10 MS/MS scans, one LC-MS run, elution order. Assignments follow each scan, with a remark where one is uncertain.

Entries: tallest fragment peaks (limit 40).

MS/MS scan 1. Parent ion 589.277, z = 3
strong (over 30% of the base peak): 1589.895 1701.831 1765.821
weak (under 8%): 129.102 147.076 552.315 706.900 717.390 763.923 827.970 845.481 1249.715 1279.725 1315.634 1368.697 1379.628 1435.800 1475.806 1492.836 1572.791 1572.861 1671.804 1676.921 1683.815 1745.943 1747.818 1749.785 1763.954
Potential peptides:
1. (+42.01)-STRSVSSSSYRRM(+15.99)FG (0.60)
Assigned peaks:
1765.821 → parent
1572.791 → y14-CH4SO
1379.628 → y12
1315.634 → y12-CH4SO

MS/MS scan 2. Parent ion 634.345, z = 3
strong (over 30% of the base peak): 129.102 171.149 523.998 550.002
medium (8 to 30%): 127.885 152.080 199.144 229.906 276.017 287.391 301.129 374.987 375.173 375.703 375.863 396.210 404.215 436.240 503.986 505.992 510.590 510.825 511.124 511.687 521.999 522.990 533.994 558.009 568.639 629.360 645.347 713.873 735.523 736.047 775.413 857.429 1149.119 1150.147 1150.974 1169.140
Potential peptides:
1. VVLYHYVAVNNPKKQE (0.90)
Modified residues: none
Calculated mass: 1900.0207 Da
Bonds covered: 6 of 15
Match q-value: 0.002
Source protein: Dolichyl-diphosphooligosaccharide--protein glycosyltransferase subunit 4 (OST4, P0C6T2)
Protein positions: 22-37
Assigned peaks:
171.149 → a2
199.144 → b2
713.873 → y12^2
645.347 → y11^2
629.360 → y5
775.413 → b6
404.215 → y3

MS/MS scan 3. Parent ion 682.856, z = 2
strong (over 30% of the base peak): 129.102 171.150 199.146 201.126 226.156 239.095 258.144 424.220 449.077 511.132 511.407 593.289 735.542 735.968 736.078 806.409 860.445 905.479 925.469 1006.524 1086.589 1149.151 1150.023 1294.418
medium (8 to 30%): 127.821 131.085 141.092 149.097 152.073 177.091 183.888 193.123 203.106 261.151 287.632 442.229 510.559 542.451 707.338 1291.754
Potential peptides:
1. SAVTTVVNPKYEG (0.99)
Modified residues: none
Calculated mass: 1363.6983 Da
Bonds covered: 6 of 12
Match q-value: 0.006
Source protein: Integrin beta-1 (ITGB1, P05556)
Protein positions: 785-797
Assigned peaks:
593.289 → y5
258.144 → b3
905.479 → y8
1006.524 → y9
806.409 → y7
707.338 → y6
442.229 → b5-H2O

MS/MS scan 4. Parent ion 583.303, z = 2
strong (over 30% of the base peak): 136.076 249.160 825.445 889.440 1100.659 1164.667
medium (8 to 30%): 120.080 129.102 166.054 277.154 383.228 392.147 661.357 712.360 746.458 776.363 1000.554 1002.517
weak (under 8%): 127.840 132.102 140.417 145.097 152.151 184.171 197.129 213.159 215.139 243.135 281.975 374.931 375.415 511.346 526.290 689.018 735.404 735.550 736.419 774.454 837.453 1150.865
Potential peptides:
1. YLLDRLPEM(+15.99) (0.99)
Modified residues: oxidation on M9
Calculated mass: 1164.5849 Da
Bonds covered: 6 of 8
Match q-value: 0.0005
Source protein: Transformation/transcription domain-associated protein (TRRAP, Q9Y4A5)
Protein positions: 692-700
Assigned peaks:
889.440 → y7
136.076 → Imm-Y
249.160 → a2
825.445 → y7-CH4SO
776.363 → y6
277.154 → b2
1000.554 → b8
392.147 → y3
1002.517 → y8
712.360 → y6-CH4SO
166.054 → y1
661.357 → b5
746.458 → a6
774.454 → b6

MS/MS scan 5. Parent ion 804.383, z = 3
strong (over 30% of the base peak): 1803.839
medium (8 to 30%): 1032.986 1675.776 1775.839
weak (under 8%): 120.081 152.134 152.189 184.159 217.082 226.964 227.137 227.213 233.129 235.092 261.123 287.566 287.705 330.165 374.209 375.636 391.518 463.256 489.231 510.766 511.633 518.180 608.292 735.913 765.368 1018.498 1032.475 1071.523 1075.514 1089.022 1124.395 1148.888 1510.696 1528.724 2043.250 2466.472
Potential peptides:
1. (+42.01)-ASADSRRVADGGGAGGTFQPYLDT (0.90)
Modified residues: acetylation on the N-terminus
Calculated mass: 2410.1149 Da
Bonds covered: 6 of 23
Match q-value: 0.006
Source protein: Signal recognition particle receptor subunit beta (SRPRB, Q9Y5M8)
Protein positions: 2-25
Assigned peaks:
1803.839 → b19
1775.839 → a19
1675.776 → b18
1032.986 → b21^2 13C
1528.724 → b17
233.129 → internal PY-CO
1510.696 → b17-H2O
261.123 → internal PY
608.292 → y5
489.231 → internal PYLD
374.209 → internal PYL
1089.022 → b22^2
120.081 → Imm-F
1032.475 → b21^2
1071.523 → b10
235.092 → y2
217.082 → y2-H2O
330.165 → y3-H2O

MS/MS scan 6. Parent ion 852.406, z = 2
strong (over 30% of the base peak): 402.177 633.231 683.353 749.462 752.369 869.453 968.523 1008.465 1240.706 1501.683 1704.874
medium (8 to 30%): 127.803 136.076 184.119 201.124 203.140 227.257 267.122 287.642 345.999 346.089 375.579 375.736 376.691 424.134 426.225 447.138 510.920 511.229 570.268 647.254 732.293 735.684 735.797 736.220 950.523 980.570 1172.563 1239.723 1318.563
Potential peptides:
1. HTYPAISVVSTDDDLA (0.90)
Modified residues: none
Calculated mass: 1702.8050 Da
Bonds covered: 6 of 15
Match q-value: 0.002
Source protein: Very low-density lipoprotein receptor (VLDLR, P98155)
Protein positions: 858-873
Assigned peaks:
968.523 → b9
1501.683 → b14
869.453 → b8
683.353 → b6
752.369 → b7-H2O
402.177 → b3
570.268 → b5
136.076 → Imm-Y
346.089 → internal DDD
203.140 → y2
426.225 → b8-H2O^2
201.124 → internal IS
447.138 → internal TDDD

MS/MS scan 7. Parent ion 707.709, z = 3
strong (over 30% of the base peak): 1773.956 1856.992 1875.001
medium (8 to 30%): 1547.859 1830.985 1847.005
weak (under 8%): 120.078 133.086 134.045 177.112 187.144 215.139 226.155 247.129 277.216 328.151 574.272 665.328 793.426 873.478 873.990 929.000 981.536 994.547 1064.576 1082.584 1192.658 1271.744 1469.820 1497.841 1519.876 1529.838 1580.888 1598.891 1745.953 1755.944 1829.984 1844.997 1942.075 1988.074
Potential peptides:
1. (+42.01)-SFPKYKPSSLRTLPETLD (0.90)
Modified residues: acetylation on the N-terminus
Calculated mass: 2120.1154 Da
Bonds covered: 7 of 17
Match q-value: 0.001
Source protein: NADH dehydrogenase [ubiquinone] 1 beta subcomplex subunit 4 (NDUFB4, O95168)
Protein positions: 2-19
Assigned peaks:
1875.001 → b16
1856.992 → b16-H2O
1773.956 → b15
1547.859 → b13
1847.005 → a16
1745.953 → a15
247.129 → y2
226.155 → internal PK
187.144 → internal TL-CO
215.139 → internal TL
665.328 → b5
793.426 → b6
1755.944 → b15-H2O
994.547 → b17^2
929.000 → b16-H2O^2
1529.838 → b13-H2O
1844.997 → y16
574.272 → y5
134.045 → y1
328.151 → internal PET
1988.074 → b17

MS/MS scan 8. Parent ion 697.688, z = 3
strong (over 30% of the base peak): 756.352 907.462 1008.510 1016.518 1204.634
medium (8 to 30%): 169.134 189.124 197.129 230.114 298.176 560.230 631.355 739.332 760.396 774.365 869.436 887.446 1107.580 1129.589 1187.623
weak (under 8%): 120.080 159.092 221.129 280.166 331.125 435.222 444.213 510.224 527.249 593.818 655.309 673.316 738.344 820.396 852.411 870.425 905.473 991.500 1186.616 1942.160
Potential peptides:
1. TQSNEITIPVTFESRAQLG (0.99)
Modified residues: none
Calculated mass: 2090.0644 Da
Bonds covered: 11 of 18
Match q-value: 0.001
Source protein: Heat shock protein beta-1 (HSPB1, P04792)
Protein positions: 174-192
Assigned peaks:
1204.634 → y11
1008.510 → y9
756.352 → b7-H2O
907.462 → y8
169.134 → internal PV-CO
760.396 → y7
631.355 → y6
197.129 → internal PV
887.446 → b8
298.176 → internal PVT
1107.580 → y10
189.124 → y2
774.365 → b7
230.114 → b2
560.230 → b5
869.436 → b8-H2O
673.316 → b6
120.080 → Imm-F
280.166 → internal PVT-H2O
870.425 → b8-NH3
593.818 → y11-H2O^2
331.125 → internal SNE
655.309 → b6-H2O
1186.616 → y11-H2O
444.213 → internal SNEI

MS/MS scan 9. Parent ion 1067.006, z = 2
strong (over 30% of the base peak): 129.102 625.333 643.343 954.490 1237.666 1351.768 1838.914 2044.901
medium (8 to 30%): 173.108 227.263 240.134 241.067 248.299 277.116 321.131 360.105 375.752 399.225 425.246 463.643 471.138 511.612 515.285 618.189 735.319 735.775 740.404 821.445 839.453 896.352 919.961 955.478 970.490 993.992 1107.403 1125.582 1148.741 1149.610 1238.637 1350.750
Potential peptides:
1. (+42.01)-SEKKQPVDLGLLEEDDEF (0.90)
Modified residues: acetylation on the N-terminus
Calculated mass: 2132.0161 Da
Bonds covered: 8 of 17
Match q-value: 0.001
Source protein: 26S proteasome complex subunit SEM1 (SEM1, P60896)
Protein positions: 2-19
Assigned peaks:
1838.914 → b16
643.343 → b5
954.490 → b8
625.333 → b5-H2O
1237.666 → b11
1350.750 → b12
821.445 → b7-H2O
993.992 → y17-NH3^2
896.352 → y7
839.453 → b7
277.116 → y2-H2O
360.105 → internal EDD
740.404 → b6
515.285 → b4
399.225 → internal DLGL
919.961 → b16^2

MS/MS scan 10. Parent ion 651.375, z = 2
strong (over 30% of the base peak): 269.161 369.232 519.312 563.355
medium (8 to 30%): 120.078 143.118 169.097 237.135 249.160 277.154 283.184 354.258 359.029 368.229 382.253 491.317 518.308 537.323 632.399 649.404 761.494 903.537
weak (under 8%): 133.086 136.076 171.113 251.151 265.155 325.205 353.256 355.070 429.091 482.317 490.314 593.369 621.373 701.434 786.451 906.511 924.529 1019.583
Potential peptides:
1. GLLDPNVKSIFV (0.90)
Modified residues: none
Calculated mass: 1300.7391 Da
Bonds covered: 5 of 11
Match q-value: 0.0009
Source protein: ERI1 exoribonuclease 3 (ERI3, O43414)
Protein positions: 232-243
Assigned peaks:
519.312 → b10^2
903.537 → y8
120.078 → Imm-F
143.118 → a2
1019.583 → b10-H2O
171.113 → b2
265.155 → y2
906.511 → b9-H2O
593.369 → y5
924.529 → b9

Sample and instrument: Material from Homo sapiens was analysed. Sample details: strain: SU-DIPG35; material: cultured cells; health: diffuse intrinsic pontine glioma; medium: tumor stem medium; extract: HLA-A2 peptide pull-down (BB7.2); method: Q Exactive Plus, nanoLC-MS/MS DDA. No protease step here; the peptides were measured undigested.